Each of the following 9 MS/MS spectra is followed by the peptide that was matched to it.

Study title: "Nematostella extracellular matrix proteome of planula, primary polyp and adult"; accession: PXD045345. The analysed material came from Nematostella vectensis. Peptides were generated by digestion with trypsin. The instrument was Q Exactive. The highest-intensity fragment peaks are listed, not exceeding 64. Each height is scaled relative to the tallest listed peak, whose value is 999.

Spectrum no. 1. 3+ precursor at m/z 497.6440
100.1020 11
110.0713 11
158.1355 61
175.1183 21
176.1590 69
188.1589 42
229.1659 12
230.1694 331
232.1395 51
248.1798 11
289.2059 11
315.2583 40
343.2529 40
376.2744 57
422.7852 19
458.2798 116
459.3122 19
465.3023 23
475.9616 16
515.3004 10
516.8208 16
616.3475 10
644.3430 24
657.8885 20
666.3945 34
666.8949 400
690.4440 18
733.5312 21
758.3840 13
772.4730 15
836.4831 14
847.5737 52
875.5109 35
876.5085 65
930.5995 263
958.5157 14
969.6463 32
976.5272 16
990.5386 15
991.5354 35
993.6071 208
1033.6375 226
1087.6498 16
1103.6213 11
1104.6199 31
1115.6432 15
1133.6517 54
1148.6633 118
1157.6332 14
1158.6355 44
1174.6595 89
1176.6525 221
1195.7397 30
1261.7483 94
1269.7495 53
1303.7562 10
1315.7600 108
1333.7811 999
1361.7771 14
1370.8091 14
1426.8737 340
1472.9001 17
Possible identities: {"[+229.1629]-IDGENK[+229.1629]K[+229.1629]": "99%"}
Modified residues: a TMT 6/10/11-plex tag on the N-terminus, a TMT 6/10/11-plex tag on K6 and a TMT 6/10/11-plex tag on K7; Chemical formula: C57[13C]12H118N13[15N]3O19; Mass error: +1.9 ppm; Cleavages seen: 6 of 6; Residues the ladder does not order: none
Marked peaks: 230.1694 = whole tag; 1033.6375 = y5; 1148.6633 = y6; 458.2798 = b2; 376.2744 = y1; 847.5737 = y3; 315.2583 = a1; 343.2529 = b1; 644.3430 = b4; 733.5312 = y2; 1087.6498 = a6; 1115.6432 = b6; 758.3840 = b5; 616.3475 = a4; 515.3004 = b3

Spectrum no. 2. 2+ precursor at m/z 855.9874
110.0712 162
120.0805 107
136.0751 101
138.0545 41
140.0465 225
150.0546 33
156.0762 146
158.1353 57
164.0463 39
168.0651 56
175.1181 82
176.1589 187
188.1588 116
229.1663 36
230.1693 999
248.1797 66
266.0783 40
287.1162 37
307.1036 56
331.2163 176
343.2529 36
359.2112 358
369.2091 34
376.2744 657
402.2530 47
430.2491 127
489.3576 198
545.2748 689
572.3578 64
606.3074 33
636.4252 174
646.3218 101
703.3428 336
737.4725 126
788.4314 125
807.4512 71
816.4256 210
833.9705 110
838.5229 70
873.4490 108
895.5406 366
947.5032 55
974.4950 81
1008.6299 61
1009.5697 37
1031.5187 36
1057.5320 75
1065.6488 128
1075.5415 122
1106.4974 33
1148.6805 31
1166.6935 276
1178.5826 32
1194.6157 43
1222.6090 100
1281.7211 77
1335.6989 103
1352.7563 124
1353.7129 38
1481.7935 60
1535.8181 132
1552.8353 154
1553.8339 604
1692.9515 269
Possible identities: {"[+229.1629]-EADTGIGTTFLK[+229.1629]": "99%"}
Modified residues: a TMT 6/10/11-plex tag on the N-terminus and a TMT 6/10/11-plex tag on K12; Chemical formula: C71[13C]8H129N15[15N]2O24; Mass error: -0.2 ppm; Cleavages seen: 11 of 11; Residues the ladder does not order: none
Marked peaks: 230.1693 = whole tag; 545.2748 = b3; 376.2744 = y1; 895.5406 = y6; 359.2112 = b1; 703.3428 = b5; 1166.6935 = y9; 816.4256 = b6; 489.3576 = y2; 331.2163 = a1; 636.4252 = y3; 1065.6488 = y8; 430.2491 = b2; 737.4725 = y4; 788.4314 = a6; 1352.7563 = y11; 1075.5415 = b9; 873.4490 = b7; 120.0805 = imm(F); 1335.6989 = b11; 646.3218 = b4; 1222.6090 = b10; 974.4950 = b8; 1281.7211 = y10; 1057.5320 = b9-H2O; 838.5229 = y5; 1008.6299 = y7; 402.2530 = a2; 1194.6157 = a10; 1148.6805 = y9-H2O

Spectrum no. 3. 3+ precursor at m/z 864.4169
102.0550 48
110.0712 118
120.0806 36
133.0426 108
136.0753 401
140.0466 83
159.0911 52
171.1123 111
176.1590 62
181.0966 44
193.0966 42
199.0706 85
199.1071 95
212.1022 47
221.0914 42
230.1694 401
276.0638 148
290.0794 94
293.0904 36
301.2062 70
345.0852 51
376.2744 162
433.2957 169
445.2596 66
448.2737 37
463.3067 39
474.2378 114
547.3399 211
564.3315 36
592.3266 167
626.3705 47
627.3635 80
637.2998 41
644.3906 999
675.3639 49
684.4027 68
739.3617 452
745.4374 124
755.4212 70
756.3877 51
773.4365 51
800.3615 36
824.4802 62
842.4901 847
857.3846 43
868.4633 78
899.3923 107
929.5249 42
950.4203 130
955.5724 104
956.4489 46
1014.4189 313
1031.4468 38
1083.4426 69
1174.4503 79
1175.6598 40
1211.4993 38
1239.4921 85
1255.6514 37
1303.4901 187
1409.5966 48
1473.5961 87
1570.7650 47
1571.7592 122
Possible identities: {"[+229.1629]-AGSFM[+15.9949]C[+57.0215]DC[+57.0215]EIGYLPTPNGK[+229.1629]": "99%"}
Modified residues: a TMT 6/10/11-plex tag on the N-terminus, oxidation on M5, carbamidomethylation on C6, carbamidomethylation on C8 and a TMT 6/10/11-plex tag on K19; Chemical formula: C106[13C]8H177N25[15N]2O35S3; Mass error: +0.7 ppm; Cleavages seen: 17 of 18; Residues the ladder does not order: G2-S3
Marked peaks: 644.3906 = y4; 842.4901 = y6; 739.3617 = b5; 136.0753 = imm(Y); 230.1694 = whole tag; 1014.4189 = b7; 547.3399 = y3; 1303.4901 = b9; 433.2957 = y2; 592.3266 = b4; 376.2744 = y1; 276.0638 = internal C[+57.0215]D; 950.4203 = b7-CH4SO; 745.4374 = y5; 171.1123 = internal IG; 133.0426 = imm(C(cam)); 899.3923 = b6; 955.5724 = y7; 199.1071 = internal PT; 290.0794 = internal C[+57.0215]E; 1473.5961 = b11; 1239.4921 = b9-CH4SO; 627.3635 = y4-NH3; 1174.4503 = b8; 301.2062 = b1; 445.2596 = b3; 824.4802 = y6-H2O; 675.3639 = b5-CH4SO; 102.0550 = imm(E); 1409.5966 = b11-CH4SO; 212.1022 = internal PN; 181.0966 = internal PT-H2O; 193.0966 = internal GY-CO; 221.0914 = internal GY; 1175.6598 = y9; 120.0806 = imm(F); 564.3315 = a4

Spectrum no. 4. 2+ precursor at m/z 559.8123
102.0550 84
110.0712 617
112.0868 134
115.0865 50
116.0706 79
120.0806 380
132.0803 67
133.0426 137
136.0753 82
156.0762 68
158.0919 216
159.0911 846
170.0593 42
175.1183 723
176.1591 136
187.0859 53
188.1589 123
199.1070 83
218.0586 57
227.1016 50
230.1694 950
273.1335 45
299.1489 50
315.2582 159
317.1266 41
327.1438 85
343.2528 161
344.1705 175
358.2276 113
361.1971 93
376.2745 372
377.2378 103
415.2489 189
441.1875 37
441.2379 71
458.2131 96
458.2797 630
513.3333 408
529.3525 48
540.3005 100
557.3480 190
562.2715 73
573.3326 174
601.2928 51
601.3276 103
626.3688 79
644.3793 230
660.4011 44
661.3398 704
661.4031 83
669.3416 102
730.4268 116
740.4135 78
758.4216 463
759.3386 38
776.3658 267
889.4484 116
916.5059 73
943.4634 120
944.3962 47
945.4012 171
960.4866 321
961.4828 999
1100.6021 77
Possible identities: {"[+229.1629]-IDVSNWR": "99%"}
Modified residues: a TMT 6/10/11-plex tag on the N-terminus; Chemical formula: C47[13C]4H80N13[15N]O14; Mass error: +1.6 ppm; Cleavages seen: 6 of 6; Residues the ladder does not order: none
Marked peaks: 230.1694 = whole tag; 159.0911 = imm(W); 175.1183 = y1; 661.3398 = y5; 458.2797 = b2; 758.4216 = b5; 776.3658 = y6; 644.3793 = b4; 158.0919 = y1-NH3; 557.3480 = b3; 344.1705 = y2-NH3; 343.2528 = b1; 315.2582 = a1; 112.0868 = imm(R-NH3); 730.4268 = a5; 458.2131 = y3-NH3; 361.1971 = y2; 626.3688 = b4-H2O; 740.4135 = b5-H2O; 562.2715 = y4; 529.3525 = a3; 759.3386 = y6-NH3

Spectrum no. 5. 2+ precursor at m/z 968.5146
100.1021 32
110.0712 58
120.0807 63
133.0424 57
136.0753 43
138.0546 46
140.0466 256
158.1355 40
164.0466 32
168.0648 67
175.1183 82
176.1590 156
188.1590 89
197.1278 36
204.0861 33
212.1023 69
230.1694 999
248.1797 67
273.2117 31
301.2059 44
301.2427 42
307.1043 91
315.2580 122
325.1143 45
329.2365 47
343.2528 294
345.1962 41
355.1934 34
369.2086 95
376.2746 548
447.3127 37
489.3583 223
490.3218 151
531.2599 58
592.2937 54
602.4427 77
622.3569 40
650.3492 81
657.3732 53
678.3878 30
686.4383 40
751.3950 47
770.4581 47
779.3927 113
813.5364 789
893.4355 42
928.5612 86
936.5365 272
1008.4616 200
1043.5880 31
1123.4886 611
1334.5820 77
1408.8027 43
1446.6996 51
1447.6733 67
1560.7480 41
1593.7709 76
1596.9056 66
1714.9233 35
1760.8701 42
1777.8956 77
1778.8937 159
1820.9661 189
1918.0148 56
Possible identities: {"[+229.1629]-LFC[+57.0215]ENDDPNLLK[+229.1629]": "99%"}
Modified residues: a TMT 6/10/11-plex tag on the N-terminus, carbamidomethylation on C3 and a TMT 6/10/11-plex tag on K12; Chemical formula: C80[13C]8H140N18[15N]2O26S; Mass error: -1.6 ppm; Cleavages seen: 10 of 11; Residues the ladder does not order: P8-N9
Marked peaks: 230.1694 = whole tag; 813.5364 = y5; 1123.4886 = b7; 376.2746 = y1; 343.2528 = b1; 489.3583 = y2; 1008.4616 = b6; 490.3218 = b2; 315.2580 = a1; 779.3927 = b4; 928.5612 = y6; 650.3492 = b3; 1334.5820 = b9; 602.4427 = y3; 1593.7709 = y11; 212.1023 = internal PN; 1447.6733 = b10; 120.0807 = imm(F); 133.0424 = imm(C(cam)); 1446.6996 = y10; 751.3950 = a4; 893.4355 = b5; 1560.7480 = b11; 622.3569 = a3; 1043.5880 = y7

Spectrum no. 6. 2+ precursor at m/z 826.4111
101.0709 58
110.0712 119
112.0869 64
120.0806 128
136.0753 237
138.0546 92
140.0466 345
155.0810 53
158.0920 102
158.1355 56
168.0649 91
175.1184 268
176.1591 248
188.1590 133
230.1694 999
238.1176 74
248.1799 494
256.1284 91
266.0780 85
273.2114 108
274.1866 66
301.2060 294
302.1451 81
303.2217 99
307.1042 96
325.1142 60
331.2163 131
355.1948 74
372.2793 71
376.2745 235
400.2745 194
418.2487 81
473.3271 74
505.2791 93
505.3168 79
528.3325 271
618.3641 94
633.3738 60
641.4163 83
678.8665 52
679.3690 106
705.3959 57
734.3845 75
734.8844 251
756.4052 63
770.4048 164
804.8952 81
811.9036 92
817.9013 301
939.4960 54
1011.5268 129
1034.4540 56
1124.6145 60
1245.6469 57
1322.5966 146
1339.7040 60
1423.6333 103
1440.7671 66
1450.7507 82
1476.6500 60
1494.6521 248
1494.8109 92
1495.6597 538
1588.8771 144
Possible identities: {"[+229.1629]-TSSLSSFSSGYGSR": "99%"}
Modified residues: a TMT 6/10/11-plex tag on the N-terminus; Chemical formula: C67[13C]4H111N18[15N]O26; Mass error: +1.5 ppm; Cleavages seen: 7 of 13; Residues the ladder does not order: S6-F7, S8-S13
Marked peaks: 230.1694 = whole tag; 817.9013 = precursor-NH3(2+); 175.1184 = y1; 136.0753 = imm(Y); 331.2163 = b1; 120.0806 = imm(F); 158.0920 = y1-NH3; 303.2217 = a1; 618.3641 = b4; 505.2791 = b3; 418.2487 = b2; 302.1451 = y3-NH3; 112.0869 = imm(R-NH3); 705.3959 = b5; 1034.4540 = y10; 939.4960 = b7

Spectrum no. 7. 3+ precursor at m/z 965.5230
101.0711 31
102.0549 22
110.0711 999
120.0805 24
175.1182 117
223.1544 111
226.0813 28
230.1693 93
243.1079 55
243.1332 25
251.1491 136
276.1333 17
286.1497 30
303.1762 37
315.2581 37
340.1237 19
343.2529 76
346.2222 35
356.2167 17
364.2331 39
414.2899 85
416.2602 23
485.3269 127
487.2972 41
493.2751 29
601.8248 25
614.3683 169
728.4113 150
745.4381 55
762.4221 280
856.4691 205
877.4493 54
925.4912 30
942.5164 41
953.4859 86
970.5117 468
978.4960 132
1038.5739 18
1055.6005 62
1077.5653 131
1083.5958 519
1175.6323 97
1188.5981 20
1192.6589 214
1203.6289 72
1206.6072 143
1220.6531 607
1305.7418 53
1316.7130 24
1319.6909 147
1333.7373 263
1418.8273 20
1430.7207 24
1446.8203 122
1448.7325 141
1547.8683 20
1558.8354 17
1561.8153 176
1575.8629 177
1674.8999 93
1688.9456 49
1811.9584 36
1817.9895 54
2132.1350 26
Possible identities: {"[+229.1629]-LAAENQNLHLLELEVTDFQAIQR": "99%"}
Modified residues: a TMT 6/10/11-plex tag on the N-terminus; Chemical formula: C125[13C]4H209N34[15N]O40; Mass error: -1.0 ppm; Cleavages seen: 21 of 22; Residues the ladder does not order: F18-Q19
Marked peaks: 110.0711 = imm(H); 1220.6531 = b9; 1083.5958 = b8; 970.5117 = b7; 762.4221 = y6; 1333.7373 = b10; 1192.6589 = a9; 856.4691 = b6; 1575.8629 = b12; 1561.8153 = y13; 614.3683 = b4; 728.4113 = b5; 1319.6909 = y11; 1206.6072 = y10; 1448.7325 = y12; 251.1491 = internal LH; 978.4960 = y8; 1077.5653 = y9; 485.3269 = b3; 1446.8203 = b11; 175.1182 = y1; 223.1544 = internal LH-CO; 230.1693 = whole tag; 1674.8999 = y14; 953.4859 = b7-NH3; 414.2899 = b2; 343.2529 = b1; 1203.6289 = b9-NH3; 1055.6005 = a8; 243.1079 = internal NQ; 1817.9895 = b14; 877.4493 = y7; 1305.7418 = a10; 1688.9456 = b13; 487.2972 = y4; 942.5164 = a7; 364.2331 = internal LHL; 303.1762 = y2; 315.2581 = a1; 1811.9584 = y15; 101.0711 = imm(Q); 286.1497 = y2-NH3; 493.2751 = internal HLLE; 601.8248 = b9-H2O(2+); 243.1332 = internal LE; 120.0805 = imm(F); 1316.7130 = b10-NH3; 1430.7207 = y12-H2O; 416.2602 = y3; 102.0549 = imm(E); 1547.8683 = a12; 1418.8273 = a11; 1188.5981 = y10-H2O; 1558.8354 = b12-NH3; 356.2167 = internal LLE; 276.1333 = internal FQ

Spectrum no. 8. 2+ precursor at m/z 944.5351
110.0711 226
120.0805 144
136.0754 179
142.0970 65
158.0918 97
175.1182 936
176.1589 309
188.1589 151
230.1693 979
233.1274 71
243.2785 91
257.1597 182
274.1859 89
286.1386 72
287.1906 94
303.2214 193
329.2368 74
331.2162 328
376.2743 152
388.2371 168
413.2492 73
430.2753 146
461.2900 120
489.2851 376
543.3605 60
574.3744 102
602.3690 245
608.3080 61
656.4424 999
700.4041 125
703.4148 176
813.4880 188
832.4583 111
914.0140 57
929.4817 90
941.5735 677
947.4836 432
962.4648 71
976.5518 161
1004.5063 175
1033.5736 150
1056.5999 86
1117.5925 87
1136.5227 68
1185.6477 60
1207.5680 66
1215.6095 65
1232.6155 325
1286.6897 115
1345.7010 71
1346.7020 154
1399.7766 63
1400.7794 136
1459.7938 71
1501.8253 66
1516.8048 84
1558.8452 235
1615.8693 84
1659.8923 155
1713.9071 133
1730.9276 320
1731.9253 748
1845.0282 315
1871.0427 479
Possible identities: {"[+229.1629]-TGTLTEDGLDLLGVVR": "99%"}
Modified residues: a TMT 6/10/11-plex tag on the N-terminus; Chemical formula: C79[13C]4H143N20[15N]O28; Mass error: +2.1 ppm; Cleavages seen: 14 of 15; Residues the ladder does not order: G13-V14
Marked peaks: 656.4424 = y6; 230.1693 = whole tag; 175.1182 = y1; 941.5735 = y9; 947.4836 = b7; 489.2851 = b3; 331.2162 = b1; 1232.6155 = b10; 602.3690 = b4; 303.2214 = a1; 257.1597 = y2-NH3; 703.4148 = b5; 1004.5063 = b8; 388.2371 = b2; 430.2753 = y4; 461.2900 = a3; 1286.6897 = y12; 832.4583 = b6; 574.3744 = a4; 158.0918 = y1-NH3; 929.4817 = b7-H2O; 274.1859 = y2; 1117.5925 = b9; 1056.5999 = y10; 413.2492 = y4-NH3; 286.1386 = internal DGL; 1345.7010 = b11; 1399.7766 = y13; 543.3605 = y5; 1185.6477 = y11

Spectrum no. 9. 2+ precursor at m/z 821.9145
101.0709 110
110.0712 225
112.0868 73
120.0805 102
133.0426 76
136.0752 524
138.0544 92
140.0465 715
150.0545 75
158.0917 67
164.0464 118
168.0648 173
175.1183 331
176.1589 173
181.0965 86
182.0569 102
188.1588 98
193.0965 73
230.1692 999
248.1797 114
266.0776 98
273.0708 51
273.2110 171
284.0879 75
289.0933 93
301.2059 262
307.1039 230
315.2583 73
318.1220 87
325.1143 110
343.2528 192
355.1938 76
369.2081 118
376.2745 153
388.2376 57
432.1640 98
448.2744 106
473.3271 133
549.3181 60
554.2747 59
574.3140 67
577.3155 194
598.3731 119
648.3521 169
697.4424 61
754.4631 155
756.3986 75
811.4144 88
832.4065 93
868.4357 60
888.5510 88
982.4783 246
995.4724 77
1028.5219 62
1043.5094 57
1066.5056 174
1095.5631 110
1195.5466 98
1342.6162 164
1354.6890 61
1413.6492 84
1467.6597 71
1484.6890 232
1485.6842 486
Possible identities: {"[+229.1629]-AFEAYGNIVNC[+57.0215]R": "99%"}
Modified residues: a TMT 6/10/11-plex tag on the N-terminus and carbamidomethylation on C11; Chemical formula: C69[13C]4H112N19[15N]O21S; Mass error: +0.5 ppm; Cleavages seen: 9 of 11; Residues the ladder does not order: V9-C11
Marked peaks: 230.1692 = whole tag; 136.0752 = imm(Y); 175.1183 = y1; 301.2059 = b1; 982.4783 = b7; 577.3155 = b3; 1066.5056 = y9; 273.2110 = a1; 648.3521 = b4; 1342.6162 = y11; 1095.5631 = b8; 448.2744 = b2; 120.0805 = imm(F); 1195.5466 = y10; 432.1640 = y3-NH3; 832.4065 = y7; 811.4144 = b5; 318.1220 = y2-NH3; 995.4724 = y8; 133.0426 = imm(C(cam)); 112.0868 = imm(R-NH3); 158.0917 = y1-NH3; 868.4357 = b6; 549.3181 = a3